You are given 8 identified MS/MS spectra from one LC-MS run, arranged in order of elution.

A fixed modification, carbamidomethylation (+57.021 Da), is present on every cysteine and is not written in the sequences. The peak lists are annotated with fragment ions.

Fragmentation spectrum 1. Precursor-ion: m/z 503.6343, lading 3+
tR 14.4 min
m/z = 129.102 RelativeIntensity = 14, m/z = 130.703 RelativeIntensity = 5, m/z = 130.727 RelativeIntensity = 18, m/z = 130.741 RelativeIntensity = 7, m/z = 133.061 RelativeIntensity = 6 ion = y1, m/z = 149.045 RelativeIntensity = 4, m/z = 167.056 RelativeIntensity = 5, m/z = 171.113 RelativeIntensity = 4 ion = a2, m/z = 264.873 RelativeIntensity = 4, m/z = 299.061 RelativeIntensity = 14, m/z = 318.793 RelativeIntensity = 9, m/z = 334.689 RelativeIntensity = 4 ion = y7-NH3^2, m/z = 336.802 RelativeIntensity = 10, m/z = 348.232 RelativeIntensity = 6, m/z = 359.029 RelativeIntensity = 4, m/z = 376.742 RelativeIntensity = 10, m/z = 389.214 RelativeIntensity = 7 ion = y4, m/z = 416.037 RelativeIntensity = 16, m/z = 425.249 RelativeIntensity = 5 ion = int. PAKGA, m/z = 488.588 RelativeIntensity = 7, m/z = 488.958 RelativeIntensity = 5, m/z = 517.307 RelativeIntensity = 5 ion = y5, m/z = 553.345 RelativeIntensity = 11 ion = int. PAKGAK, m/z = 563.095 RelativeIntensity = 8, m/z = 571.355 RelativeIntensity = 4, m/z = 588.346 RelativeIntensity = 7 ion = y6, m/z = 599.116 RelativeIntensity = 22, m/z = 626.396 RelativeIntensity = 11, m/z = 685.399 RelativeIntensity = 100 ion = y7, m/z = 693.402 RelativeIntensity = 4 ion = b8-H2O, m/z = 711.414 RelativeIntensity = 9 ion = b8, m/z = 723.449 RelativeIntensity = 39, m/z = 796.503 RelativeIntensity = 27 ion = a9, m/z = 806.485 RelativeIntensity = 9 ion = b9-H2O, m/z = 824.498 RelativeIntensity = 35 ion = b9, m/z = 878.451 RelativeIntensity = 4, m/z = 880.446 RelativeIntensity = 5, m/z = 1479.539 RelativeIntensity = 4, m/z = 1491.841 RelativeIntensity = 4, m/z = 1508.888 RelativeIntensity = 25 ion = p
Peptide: TPGKKGAAIPAKGAKN (good)
Matched intensity: 52%; Bond coverage: 6 of 15

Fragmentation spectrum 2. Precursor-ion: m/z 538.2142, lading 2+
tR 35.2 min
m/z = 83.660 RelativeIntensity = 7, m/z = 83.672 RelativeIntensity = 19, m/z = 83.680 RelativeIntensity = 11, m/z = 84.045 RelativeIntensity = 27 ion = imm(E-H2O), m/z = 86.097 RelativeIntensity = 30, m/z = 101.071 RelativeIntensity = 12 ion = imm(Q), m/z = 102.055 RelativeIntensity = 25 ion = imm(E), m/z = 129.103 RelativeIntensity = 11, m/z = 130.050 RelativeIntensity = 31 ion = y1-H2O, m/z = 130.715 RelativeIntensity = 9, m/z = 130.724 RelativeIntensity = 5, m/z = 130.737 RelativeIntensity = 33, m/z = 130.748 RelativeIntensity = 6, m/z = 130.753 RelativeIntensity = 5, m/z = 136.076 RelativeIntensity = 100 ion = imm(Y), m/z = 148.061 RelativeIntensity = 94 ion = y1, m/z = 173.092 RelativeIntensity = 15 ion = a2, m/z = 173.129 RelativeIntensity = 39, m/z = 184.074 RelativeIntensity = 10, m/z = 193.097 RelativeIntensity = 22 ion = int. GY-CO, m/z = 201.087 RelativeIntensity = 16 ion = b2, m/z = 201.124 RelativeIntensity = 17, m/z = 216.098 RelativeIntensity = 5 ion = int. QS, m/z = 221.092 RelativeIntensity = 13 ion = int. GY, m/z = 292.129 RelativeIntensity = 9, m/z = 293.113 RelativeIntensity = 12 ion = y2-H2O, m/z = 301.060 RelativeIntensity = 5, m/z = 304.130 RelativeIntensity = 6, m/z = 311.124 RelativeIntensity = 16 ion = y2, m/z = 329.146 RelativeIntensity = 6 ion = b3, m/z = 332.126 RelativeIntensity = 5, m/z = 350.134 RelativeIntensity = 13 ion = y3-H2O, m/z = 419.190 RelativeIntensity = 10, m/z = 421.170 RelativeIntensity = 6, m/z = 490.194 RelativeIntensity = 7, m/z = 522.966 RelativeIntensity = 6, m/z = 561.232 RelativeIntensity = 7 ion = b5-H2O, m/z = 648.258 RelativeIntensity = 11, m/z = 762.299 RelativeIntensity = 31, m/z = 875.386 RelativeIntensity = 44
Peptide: AEQSYEGYE (firm)
Matched intensity: 55%; Bond coverage: 4 of 8

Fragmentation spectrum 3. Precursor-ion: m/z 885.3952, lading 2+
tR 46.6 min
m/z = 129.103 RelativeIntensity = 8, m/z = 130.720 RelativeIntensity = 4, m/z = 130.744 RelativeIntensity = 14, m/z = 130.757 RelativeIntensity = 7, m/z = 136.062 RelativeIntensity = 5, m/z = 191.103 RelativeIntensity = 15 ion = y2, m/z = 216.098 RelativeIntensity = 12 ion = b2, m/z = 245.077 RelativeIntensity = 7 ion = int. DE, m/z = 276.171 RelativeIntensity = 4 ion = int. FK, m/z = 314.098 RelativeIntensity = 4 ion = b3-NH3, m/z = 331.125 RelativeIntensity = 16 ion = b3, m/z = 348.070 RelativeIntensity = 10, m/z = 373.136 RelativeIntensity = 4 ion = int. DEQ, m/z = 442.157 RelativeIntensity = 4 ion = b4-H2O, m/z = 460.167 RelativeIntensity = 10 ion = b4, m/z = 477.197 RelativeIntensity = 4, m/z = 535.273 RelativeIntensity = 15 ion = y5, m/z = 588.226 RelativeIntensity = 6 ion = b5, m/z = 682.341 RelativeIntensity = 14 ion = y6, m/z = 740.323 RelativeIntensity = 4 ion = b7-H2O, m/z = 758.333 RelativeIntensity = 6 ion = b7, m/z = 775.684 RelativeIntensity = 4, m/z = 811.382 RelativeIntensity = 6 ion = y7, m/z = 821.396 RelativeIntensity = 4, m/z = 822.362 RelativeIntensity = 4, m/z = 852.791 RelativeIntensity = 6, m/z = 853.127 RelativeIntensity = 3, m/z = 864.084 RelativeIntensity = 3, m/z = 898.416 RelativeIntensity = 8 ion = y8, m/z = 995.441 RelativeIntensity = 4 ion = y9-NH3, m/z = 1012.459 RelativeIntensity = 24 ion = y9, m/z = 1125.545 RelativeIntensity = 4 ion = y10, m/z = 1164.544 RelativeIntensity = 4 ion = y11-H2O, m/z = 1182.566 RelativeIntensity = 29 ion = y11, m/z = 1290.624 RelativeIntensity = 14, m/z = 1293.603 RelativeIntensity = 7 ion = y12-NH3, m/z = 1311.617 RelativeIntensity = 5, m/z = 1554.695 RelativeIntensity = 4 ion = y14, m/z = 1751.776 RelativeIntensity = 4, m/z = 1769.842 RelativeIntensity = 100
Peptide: TNDEQGLNSEFKSETA (firm)
Matched intensity: 51%; Bond coverage: 11 of 15

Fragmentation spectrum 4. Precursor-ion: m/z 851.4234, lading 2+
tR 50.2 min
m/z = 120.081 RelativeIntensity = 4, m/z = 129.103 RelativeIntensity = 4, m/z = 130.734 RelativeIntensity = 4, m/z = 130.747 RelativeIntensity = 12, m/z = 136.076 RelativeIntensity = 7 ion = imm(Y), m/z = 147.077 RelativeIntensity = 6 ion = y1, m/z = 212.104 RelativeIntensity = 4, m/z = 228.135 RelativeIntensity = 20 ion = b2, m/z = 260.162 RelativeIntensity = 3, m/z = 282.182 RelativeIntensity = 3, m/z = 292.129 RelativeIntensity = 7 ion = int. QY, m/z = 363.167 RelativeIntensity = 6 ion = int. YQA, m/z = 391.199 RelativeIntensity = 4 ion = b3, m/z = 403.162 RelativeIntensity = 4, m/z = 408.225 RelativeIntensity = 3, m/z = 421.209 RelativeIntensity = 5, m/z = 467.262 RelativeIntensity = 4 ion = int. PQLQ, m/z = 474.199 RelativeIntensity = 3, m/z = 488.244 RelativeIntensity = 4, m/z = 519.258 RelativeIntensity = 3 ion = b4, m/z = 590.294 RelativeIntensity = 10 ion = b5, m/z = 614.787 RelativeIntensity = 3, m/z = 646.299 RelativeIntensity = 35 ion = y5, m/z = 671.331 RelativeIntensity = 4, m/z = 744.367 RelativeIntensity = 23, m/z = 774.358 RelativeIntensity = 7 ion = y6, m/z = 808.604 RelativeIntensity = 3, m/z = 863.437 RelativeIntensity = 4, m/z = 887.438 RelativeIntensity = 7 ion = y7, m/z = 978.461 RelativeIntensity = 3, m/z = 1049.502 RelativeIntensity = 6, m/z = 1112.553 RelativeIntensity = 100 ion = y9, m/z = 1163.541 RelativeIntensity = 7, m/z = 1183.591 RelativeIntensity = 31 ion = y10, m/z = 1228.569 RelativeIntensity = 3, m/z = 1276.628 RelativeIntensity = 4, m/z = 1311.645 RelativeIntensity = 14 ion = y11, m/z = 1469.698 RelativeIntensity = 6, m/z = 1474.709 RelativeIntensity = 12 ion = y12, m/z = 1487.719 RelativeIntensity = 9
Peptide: VQYQAPQLQPDRMQ (firm)
Matched intensity: 68%; Bond coverage: 8 of 13

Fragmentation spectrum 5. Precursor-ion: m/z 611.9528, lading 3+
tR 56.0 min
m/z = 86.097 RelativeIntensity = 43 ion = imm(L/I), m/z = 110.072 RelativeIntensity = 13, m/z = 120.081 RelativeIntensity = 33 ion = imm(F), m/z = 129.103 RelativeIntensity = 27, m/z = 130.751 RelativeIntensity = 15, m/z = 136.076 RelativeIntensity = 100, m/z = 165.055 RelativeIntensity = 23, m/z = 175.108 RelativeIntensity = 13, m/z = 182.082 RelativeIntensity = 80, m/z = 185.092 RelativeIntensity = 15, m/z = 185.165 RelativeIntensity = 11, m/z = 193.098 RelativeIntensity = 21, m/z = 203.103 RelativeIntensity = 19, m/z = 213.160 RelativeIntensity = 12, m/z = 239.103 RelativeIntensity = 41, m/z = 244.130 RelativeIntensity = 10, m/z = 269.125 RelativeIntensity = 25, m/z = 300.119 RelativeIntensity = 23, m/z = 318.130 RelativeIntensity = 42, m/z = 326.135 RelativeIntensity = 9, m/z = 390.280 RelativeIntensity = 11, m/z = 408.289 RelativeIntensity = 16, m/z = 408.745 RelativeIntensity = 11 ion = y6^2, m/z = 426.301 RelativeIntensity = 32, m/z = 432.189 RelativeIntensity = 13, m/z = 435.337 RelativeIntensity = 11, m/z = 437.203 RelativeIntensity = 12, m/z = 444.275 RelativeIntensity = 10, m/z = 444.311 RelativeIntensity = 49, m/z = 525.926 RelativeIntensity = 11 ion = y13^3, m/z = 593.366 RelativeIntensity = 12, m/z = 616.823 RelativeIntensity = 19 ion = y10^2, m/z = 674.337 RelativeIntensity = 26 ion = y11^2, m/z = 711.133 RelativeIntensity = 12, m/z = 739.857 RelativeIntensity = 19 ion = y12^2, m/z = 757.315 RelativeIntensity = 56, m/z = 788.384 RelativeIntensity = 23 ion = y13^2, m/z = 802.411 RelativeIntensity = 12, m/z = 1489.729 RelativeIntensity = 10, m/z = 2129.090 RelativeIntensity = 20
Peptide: EEPMDTEADLQFRPR (good)
Matched intensity: 19%; Bond coverage: 5 of 14

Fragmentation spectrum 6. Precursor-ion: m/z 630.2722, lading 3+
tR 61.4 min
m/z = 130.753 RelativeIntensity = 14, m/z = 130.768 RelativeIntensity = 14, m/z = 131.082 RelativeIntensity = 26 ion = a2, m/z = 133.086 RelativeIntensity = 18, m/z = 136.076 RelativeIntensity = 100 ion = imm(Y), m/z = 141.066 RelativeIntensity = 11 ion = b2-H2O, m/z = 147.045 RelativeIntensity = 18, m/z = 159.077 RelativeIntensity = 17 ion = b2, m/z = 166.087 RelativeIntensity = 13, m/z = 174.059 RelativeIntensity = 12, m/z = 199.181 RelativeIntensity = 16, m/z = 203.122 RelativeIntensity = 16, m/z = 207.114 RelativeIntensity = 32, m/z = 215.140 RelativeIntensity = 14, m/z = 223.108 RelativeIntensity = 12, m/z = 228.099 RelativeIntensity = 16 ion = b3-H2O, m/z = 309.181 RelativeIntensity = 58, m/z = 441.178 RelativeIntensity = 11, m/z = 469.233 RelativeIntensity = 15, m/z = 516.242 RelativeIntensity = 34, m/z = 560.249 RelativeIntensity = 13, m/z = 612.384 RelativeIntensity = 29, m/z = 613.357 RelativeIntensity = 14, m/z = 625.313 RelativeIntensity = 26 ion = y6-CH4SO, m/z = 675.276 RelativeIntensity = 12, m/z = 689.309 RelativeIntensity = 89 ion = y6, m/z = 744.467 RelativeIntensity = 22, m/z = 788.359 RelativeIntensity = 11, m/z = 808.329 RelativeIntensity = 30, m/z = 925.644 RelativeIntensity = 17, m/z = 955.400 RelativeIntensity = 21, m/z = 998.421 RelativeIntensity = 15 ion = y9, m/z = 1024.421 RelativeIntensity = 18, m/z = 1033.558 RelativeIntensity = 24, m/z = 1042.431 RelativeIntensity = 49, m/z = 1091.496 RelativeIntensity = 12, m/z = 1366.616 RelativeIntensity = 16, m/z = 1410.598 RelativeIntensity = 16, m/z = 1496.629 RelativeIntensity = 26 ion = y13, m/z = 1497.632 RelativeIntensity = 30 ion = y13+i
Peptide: GTSFSYTFHGDPHAM(ox)FA (good)
Matched intensity: 37%; Bond coverage: 4 of 16

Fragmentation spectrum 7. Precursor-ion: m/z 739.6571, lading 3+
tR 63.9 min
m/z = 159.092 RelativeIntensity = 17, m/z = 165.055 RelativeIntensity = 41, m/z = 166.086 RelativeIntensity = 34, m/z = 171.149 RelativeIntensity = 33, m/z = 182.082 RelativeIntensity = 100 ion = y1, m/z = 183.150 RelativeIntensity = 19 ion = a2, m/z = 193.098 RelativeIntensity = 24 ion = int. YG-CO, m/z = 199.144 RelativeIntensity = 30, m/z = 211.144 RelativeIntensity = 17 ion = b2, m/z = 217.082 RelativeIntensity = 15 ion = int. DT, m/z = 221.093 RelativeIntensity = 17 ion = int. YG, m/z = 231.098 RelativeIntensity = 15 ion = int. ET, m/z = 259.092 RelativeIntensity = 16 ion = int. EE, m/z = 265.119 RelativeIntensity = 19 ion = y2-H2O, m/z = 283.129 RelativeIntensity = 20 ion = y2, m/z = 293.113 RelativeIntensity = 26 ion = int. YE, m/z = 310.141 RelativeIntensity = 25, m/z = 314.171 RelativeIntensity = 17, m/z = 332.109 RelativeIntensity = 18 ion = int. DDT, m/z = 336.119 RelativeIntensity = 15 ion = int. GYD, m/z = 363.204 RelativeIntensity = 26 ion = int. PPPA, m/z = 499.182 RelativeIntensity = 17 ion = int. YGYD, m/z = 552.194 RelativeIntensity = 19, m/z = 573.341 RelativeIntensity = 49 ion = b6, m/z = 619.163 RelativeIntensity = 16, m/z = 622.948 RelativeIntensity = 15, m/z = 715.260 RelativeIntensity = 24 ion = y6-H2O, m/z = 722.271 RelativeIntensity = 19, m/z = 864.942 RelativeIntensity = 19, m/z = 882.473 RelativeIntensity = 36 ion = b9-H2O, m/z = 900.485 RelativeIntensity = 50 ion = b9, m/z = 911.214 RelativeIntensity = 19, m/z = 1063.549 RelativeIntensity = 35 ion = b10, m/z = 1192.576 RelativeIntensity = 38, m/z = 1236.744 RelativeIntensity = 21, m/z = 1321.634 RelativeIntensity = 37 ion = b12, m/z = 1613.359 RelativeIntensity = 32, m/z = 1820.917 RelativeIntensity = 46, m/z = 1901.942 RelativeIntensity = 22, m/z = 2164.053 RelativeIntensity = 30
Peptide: LPPPPAPETYEEYGYDDTY (good)
Matched intensity: 55%; Bond coverage: 7 of 18

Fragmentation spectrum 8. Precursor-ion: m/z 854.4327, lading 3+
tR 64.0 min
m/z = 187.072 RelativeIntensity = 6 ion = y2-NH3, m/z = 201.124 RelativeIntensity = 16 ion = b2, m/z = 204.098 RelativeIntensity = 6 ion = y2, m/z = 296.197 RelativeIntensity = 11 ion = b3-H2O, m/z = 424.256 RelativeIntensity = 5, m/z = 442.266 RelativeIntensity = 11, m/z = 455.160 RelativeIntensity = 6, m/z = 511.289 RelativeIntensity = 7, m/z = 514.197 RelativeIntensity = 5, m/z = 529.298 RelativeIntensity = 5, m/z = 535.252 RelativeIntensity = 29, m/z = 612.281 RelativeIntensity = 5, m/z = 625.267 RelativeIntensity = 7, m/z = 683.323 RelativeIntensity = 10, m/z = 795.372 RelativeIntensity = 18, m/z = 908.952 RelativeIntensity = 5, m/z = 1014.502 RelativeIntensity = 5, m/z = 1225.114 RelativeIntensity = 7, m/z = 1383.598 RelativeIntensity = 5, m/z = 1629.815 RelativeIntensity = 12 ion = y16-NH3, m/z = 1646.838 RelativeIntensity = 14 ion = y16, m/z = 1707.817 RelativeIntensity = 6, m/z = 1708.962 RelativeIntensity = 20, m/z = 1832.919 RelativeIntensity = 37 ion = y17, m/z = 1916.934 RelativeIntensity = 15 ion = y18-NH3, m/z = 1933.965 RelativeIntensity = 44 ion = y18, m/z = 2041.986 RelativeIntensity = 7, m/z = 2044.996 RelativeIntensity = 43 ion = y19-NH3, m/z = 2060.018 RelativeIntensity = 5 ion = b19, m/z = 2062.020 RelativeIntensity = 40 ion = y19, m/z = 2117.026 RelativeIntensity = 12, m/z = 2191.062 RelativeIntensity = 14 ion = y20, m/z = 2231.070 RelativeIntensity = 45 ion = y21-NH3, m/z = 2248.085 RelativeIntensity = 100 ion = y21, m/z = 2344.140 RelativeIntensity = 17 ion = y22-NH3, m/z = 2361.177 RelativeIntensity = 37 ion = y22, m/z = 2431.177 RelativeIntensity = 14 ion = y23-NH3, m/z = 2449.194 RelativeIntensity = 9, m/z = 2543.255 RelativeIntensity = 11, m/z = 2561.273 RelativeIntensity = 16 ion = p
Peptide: LSLGEQTWESEGSSIKKAQQAVAN (good)
Matched intensity: 72%; Bond coverage: 9 of 23

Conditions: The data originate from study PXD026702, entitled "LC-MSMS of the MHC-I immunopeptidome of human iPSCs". Sample: Homo sapiens. Recorded for this sample: strain: Fibro-iPSC; material: cells; treatment: untreated; extract: MHC class I immunoprecipitation (W6/32). There was no protease digestion in this experiment. Instrument for these spectra: Q Exactive HF.